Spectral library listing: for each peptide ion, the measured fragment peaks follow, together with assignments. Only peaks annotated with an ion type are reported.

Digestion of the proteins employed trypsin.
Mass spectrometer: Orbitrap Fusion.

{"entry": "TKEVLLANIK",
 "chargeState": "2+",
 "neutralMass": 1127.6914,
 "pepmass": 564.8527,
 "mz": [129.102, 899.554, 445.276, 671.445, 230.150, 770.511, 558.360, 359.191, 374.239, 342.202, 299.170, 147.113, 412.255, 212.139, 229.118, 341.181, 357.212, 260.196, 186.087, 130.086, 514.328, 185.128, 200.139, 455.285, 881.541, 428.250, 213.123, 201.123, 213.159, 227.175, 326.242, 654.418, 324.191, 430.263, 228.134, 571.347, 541.335, 185.164, 882.530, 397.279, 458.261, 199.180],
 "RelativeIntensity": [100, 34, 20, 20, 20, 19, 19, 18, 15, 13, 12, 10, 9, 9, 9, 8, 8, 7, 6, 5, 5, 4, 4, 4, 4, 4, 4, 4, 3, 3, 3, 3, 2, 2, 1, 1, 1, 1, 1, 1, 1, 1],
 "ion": ["y1-H2O", "y8", "y4", "y6", "b2", "y7", "y5", "b3", "y3", "int. EVL", "int. LAN", "y1", "int. LLAN", "b2-H2O", "int. EV", "b3-H2O", "y3-NH3", "y2", "int. AN", "y1-NH3", "y9²⁺", "int. LA", "int. NI-CO", "int. EVLL", "y8-H2O", "y4-NH3", "b2-NH3", "int. EV-CO", "int. VL", "int. LL", "int. VLL", "y6-NH3", "int. EVL-H2O", "a4", "int. NI", "b5", "y5-NH3", "int. VL-CO", "y8-NH3", "int. VLLA", "b4", "int. LL-CO"]}
Confidence: 99%

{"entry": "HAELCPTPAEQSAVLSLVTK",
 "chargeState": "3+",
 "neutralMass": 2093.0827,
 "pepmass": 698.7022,
 "mz": [554.239, 752.338, 298.140, 129.102, 547.345, 734.329, 660.430, 248.160, 917.570, 209.103, 830.535, 147.112, 759.494, 426.196, 920.422, 451.229, 338.145],
 "RelativeIntensity": [100, 95, 60, 57, 56, 46, 45, 45, 37, 34, 34, 29, 29, 25, 25, 23, 22],
 "ion": ["b5", "b7", "int. PAE", "y1-H2O", "y5", "b7-H2O", "y6", "y2", "y9", "b2", "y8", "y1", "y7", "int. PAEQ", "b9", "b4", "b3"]}
Confidence: 99%